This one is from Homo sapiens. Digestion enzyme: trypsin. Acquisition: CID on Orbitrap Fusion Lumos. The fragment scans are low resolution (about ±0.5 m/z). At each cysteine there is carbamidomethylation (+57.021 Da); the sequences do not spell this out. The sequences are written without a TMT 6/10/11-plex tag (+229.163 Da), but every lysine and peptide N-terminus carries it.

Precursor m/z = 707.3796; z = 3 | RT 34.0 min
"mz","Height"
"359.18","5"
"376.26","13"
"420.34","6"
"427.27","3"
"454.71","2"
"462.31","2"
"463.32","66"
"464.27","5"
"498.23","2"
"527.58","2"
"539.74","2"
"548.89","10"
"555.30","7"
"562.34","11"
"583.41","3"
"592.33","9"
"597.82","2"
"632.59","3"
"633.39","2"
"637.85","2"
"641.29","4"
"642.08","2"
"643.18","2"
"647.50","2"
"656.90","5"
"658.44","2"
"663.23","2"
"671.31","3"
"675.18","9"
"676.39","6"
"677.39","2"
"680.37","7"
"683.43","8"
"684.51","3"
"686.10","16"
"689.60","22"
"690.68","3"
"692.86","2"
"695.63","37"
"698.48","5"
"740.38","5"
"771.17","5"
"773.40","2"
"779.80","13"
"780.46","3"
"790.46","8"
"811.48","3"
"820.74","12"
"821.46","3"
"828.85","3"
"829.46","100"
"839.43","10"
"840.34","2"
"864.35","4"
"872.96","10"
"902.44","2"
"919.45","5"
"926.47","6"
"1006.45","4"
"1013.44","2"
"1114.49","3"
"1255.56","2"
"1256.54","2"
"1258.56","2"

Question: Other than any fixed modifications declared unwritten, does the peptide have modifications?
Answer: None to report.

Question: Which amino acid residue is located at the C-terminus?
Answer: Residue: lysine (K).

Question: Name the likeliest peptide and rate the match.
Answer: EPVGAGVSSTSENNVSK
Estimated probability: 99%

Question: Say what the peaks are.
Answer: y1 376.26 | y2 463.32 | y3 562.34 | y5 790.46 | y6 919.45 | y7 1006.45 | y10^2+ 641.29 | b3 555.30 | b5 683.43 | b6 740.38 | b7 839.43 | b8 926.47 | b9 1013.44 | b10 1114.49 | b14^2+ 779.80 | b15^2+ 829.46 | y6-17 902.44 | b7-18 821.46 | b10-18^2+ 548.89 | b11-18^2+ 592.33 | b12-18^2+ 656.90 | a7 811.48 | b15-18^2+ or b15-17^2+ 820.74 | y2 isotope 464.27 | b5 isotope 684.51 | b7 isotope 840.34

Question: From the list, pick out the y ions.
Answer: y1, y2, y3, y5, y6, y7 and y10.

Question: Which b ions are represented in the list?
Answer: b3, b5, b6, b7, b8, b9, b10, b14 and b15.

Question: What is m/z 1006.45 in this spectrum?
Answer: mz=1006.45; ion=y7; description=the last 7 residues (SENNVSK), charge 1+